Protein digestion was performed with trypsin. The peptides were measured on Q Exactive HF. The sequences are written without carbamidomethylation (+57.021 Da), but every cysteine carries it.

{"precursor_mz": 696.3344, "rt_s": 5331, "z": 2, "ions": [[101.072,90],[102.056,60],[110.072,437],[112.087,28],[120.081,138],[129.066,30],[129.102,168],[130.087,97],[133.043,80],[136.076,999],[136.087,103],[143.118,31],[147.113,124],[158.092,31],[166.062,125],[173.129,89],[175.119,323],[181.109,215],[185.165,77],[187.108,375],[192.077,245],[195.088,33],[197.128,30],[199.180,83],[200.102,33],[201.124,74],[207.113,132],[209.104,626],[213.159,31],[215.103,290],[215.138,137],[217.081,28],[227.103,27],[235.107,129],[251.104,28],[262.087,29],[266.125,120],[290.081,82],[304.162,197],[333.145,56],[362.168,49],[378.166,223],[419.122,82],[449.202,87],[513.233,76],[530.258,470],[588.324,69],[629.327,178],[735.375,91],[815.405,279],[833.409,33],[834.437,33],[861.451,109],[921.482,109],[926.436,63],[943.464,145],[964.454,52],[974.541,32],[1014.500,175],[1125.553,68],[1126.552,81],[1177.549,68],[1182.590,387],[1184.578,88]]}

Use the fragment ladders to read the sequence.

Precursor: m/z 696.3344; charge: 2+; neutral mass: 1390.654 Da.

y series | from C-terminus | start H2O + H+ (19.018):
y1 175.119: +156.101 = R
y2 304.162: +129.043 = E
y4 530.258: +226.096 = possibly E + P (order not shown)
y5 629.327: +99.069 = V
y6 815.405: +186.078 = W
y7 943.464: +128.059 = Q
y8 1014.500: +71.036 = A
From: last y ion; to: whole peptide (MH+); difference: 377.16 = residues left unassigned

Take a proton (1.007) as the start and read the b series from the N-terminus:
b2 215.103: +214.096 = possibly D + V (order not shown)
b3 378.166: +163.063 = Y
b4 449.202: +71.036 = A

Partial sequence: (214.096 Da)YAQWV(226.096 Da)ER.

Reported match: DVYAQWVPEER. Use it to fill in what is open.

Gap 214.096 -> DV (214.095)
Gap 226.096 -> PE (226.095)
The whole peptide comes to 1390.652 Da, against 1390.654 measured.

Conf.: 99%
Peak assignments: 101.072 imm. Q, 102.056 imm. E, 112.087 imm. R-NH3, 136.076 imm. Y, 158.092 y1-NH3, 175.119 y1, 187.108 a2, 197.128 int(VP), 200.102 int(AQ), 207.113 int(YA-CO), 215.103 b2, 227.103 int(PE), 235.107 int(YA), 304.162 y2, 378.166 b3, 449.202 b4, 513.233 y4-NH3, 530.258 y4, 629.327 y5, 815.405 y6, 926.436 y7-NH3, 943.464 y7, 1014.500 y8